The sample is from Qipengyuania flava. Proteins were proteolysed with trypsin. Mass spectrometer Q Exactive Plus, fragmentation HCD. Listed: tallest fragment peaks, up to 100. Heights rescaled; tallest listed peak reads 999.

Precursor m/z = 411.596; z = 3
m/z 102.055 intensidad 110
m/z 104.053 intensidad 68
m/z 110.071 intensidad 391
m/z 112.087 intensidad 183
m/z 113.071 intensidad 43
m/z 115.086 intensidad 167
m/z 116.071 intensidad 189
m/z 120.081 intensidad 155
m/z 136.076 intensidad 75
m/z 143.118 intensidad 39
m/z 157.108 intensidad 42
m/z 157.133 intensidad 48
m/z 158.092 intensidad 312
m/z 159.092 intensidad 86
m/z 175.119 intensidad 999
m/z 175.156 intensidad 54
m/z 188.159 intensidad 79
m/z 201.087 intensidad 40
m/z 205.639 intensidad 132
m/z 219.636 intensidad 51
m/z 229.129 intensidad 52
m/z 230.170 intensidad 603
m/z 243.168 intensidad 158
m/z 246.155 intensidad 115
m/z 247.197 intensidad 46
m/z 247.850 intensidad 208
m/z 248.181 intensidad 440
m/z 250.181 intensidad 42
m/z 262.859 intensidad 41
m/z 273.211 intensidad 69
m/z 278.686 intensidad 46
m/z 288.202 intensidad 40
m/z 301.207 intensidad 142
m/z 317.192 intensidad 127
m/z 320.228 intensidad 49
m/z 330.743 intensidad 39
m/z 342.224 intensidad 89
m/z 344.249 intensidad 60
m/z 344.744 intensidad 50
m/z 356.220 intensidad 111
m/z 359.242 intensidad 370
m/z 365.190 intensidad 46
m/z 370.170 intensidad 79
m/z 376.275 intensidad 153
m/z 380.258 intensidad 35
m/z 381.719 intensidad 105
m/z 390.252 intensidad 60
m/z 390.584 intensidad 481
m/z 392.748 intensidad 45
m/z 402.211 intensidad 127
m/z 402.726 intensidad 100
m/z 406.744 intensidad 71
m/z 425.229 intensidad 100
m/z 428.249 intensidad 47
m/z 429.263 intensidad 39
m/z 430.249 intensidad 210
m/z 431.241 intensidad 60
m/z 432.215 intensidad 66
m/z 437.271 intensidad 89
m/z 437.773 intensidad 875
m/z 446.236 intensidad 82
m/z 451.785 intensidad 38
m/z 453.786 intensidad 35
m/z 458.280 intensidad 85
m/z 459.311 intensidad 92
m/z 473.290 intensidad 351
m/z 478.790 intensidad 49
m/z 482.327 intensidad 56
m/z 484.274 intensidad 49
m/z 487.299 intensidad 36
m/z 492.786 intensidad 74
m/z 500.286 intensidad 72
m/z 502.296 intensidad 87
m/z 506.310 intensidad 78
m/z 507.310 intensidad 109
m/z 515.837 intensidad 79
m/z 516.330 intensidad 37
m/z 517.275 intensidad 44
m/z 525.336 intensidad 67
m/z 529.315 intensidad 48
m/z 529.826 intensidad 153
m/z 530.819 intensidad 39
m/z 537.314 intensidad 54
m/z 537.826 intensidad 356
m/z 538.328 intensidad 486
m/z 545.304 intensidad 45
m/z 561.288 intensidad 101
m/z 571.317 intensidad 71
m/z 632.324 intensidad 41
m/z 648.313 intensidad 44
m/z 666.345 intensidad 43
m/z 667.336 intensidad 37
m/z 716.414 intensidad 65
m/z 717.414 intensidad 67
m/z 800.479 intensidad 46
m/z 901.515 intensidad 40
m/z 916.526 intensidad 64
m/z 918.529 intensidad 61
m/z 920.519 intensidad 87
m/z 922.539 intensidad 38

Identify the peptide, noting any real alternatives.
  (tmt)-TK(tmt)ADALR (near certain, 99%)

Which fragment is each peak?
175.12: y1
288.20: y2
359.24: y3
545.30: y5
451.79: y6++
344.74: b2++
380.26: b3++
437.77: b4++
473.29: b5++
529.83: b6++
157.11: y1-H2O
158.09: y1-NH3
429.26: b4-NH3++
112.09: imm. R-NH3
230.17: cleaved tag

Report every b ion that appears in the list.
b2, b3, b4, b5 and b6.